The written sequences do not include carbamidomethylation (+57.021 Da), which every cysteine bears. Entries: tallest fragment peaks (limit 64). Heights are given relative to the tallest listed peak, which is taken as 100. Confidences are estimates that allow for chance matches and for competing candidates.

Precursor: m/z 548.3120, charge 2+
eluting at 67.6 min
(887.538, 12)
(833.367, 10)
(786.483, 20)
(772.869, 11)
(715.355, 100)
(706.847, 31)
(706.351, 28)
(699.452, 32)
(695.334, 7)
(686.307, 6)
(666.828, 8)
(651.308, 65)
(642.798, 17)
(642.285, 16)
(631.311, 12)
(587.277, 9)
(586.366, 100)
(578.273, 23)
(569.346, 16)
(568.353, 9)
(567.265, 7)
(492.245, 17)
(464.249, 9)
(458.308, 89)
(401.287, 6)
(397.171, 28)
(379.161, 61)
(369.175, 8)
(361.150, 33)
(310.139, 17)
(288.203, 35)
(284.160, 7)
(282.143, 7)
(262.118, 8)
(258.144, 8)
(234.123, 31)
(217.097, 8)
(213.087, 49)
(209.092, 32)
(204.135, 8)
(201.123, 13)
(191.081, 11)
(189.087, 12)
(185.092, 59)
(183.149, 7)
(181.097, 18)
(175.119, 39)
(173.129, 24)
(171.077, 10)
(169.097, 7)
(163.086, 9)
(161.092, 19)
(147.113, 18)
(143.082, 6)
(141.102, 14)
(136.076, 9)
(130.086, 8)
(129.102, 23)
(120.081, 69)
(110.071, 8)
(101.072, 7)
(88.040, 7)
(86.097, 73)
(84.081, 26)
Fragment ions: y1 +R = 175.119, y2 +L = 288.203, y3 +L = 401.287, y4 +G = 458.308, y5 +Q = 586.366, y6 +L = 699.452, y7 +S = 786.483, y8 +T = 887.538, b2 +[-17.0265]-QP = 209.092, b3 +T = 310.139, b4 +S = 397.171, b7 +LQG = 695.334, b2-H2O = 191.081, b4-H2O = 379.161, b5-H2O = 492.245, a2 = 181.097, a3 = 282.143, a4 = 369.175, internal-TS-CO = 161.092, internal-TS-H2O = 171.077, internal-SL-CO = 173.129, internal-TS = 189.087, internal-SL = 201.123, Imm-L/I = 86.097, Imm-Q = 101.072
ID: [-17.0265]-QPTSLQGLLR
Match probability: 99%
Elemental formula: C48H82N14O15; Error: +0.9 ppm; Share of listed intensity explained: 47%; Cleavages seen: 8 of 9; Protein match: Nucleotide exchange factor Fes1 domain-containing protein (PSYICH_LOCUS277, A0A9P0G7A6); Position in protein: 28-37; Species: Psylliodes chrysocephalus

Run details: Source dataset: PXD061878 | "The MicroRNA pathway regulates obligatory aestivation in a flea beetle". Sample species: Psylliodes chrysocephalus. Proteins were subjected to digestion with trypsin. MS2 spectra: HCD, acquired on Q Exactive.